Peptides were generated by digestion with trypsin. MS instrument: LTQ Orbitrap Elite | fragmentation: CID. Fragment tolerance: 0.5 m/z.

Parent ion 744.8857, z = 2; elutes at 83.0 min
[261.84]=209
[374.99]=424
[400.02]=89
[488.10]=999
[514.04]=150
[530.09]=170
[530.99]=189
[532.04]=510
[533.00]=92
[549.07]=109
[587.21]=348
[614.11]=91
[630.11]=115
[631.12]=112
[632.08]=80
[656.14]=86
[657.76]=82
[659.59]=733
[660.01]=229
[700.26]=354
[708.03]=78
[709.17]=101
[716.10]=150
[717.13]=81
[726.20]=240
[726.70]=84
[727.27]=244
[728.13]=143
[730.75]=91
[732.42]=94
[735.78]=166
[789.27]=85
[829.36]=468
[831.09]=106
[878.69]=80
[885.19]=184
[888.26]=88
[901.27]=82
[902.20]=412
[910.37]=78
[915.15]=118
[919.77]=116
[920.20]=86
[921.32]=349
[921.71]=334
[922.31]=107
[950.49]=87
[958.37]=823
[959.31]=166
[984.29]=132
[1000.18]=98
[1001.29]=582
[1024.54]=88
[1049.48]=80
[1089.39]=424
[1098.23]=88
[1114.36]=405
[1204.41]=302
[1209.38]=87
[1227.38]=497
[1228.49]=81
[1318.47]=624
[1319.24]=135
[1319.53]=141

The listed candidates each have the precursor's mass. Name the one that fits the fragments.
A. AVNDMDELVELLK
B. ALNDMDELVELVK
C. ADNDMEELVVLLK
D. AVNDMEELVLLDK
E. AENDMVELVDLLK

D - AVNDMEELVLLDK.

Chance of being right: 99%
Matched peaks:
261.84	y2
374.99	y3
488.10	y4
587.21	y5
700.26	y6
829.36	y7
958.37	y8
1089.39	y9
1204.41	y10
1318.47	y11
659.59	y11^2
709.17	y12^2
400.02	b4
530.99	b5
660.01	b6
789.27	b7
902.20	b8
1001.29	b9
1114.36	b10
1227.38	b11
514.04	b5-NH3
885.19	b8-NH3
984.29	b9-NH3
1209.38	b11-H2O
735.78	precursor-H2O^2
959.31	y8 M+1
1228.49	b11 M+1